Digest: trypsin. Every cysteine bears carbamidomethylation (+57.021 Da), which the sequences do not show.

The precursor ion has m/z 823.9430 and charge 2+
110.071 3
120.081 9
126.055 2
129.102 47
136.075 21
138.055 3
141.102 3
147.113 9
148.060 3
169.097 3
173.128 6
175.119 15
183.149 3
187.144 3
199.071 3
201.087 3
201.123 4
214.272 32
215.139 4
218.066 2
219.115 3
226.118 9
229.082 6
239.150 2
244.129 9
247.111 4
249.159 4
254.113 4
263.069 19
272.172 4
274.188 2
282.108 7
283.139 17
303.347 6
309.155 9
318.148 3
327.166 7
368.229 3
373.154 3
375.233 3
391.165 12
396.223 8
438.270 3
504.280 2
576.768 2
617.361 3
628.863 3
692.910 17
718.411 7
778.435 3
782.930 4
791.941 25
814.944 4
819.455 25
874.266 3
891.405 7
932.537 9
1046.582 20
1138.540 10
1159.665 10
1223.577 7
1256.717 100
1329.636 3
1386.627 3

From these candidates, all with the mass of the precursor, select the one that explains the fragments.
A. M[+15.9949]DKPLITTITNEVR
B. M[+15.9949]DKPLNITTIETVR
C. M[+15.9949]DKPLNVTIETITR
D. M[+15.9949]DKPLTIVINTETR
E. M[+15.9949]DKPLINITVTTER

M[+15.9949]DKPLNITTIETVR, option B. Compare the matched b and y ions: 9 for A, 15 for B, 9 for C, 8 for D and 9 for E.

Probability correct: 99%
Annotation: y11 = 1256.717; p-CH4SO^2 = 791.941; y7 = 819.455; y9 = 1046.582; b2 = 263.069; y12^2 = 692.910; y1 = 175.119; b3 = 391.165; y10 = 1159.665; y8 = 932.537; int DK = 244.129; b3-CH4SO = 327.166; y6 = 718.411; int TV-CO = 173.128; int TV = 201.123; int IT = 215.139; y11^2 = 628.863; b3-H2O = 373.154; y5 = 617.361; int IT-CO = 187.144; y3 = 375.233; b2-CH4SO = 199.071; int PLNI = 438.270; y4 = 504.280; y2 = 274.188